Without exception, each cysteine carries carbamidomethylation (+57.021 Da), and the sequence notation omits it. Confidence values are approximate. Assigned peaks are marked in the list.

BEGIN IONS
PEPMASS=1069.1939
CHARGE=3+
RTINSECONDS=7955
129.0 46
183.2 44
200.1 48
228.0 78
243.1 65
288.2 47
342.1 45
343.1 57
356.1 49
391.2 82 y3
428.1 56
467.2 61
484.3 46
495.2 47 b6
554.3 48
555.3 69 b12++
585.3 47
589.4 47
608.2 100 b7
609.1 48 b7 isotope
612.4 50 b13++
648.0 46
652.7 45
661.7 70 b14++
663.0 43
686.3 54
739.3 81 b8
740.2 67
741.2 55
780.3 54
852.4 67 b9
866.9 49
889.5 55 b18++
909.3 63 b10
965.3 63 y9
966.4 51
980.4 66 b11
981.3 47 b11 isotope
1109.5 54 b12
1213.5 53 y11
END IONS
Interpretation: AAAGSHIMLGAQ(+0.98)NVDLNLSGAFTGETSAEMLK
Confidence in the match: more likely than not
Alternatives: AAAGSHIMLGAQNVDLNLSGAFTGETSAEMLK via the M+1 peak, less likely; AAAGSHIMLGAQN(+0.98)VDLNLSGAFTGETSAEMLK, less likely
Neutral mass: 3204.560 Da

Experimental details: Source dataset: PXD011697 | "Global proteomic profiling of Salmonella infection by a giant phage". Sample origin: Salmonella phage SPN3US. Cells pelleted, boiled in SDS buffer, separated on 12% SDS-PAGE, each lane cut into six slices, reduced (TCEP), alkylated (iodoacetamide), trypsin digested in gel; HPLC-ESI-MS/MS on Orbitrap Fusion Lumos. Sample conditions: material: cells; medium: M9CA medium with glucose. Proteolysis was carried out with trypsin. Instrument = Orbitrap Fusion Lumos. Fragment masses are of low resolution, good to about 0.5 m/z.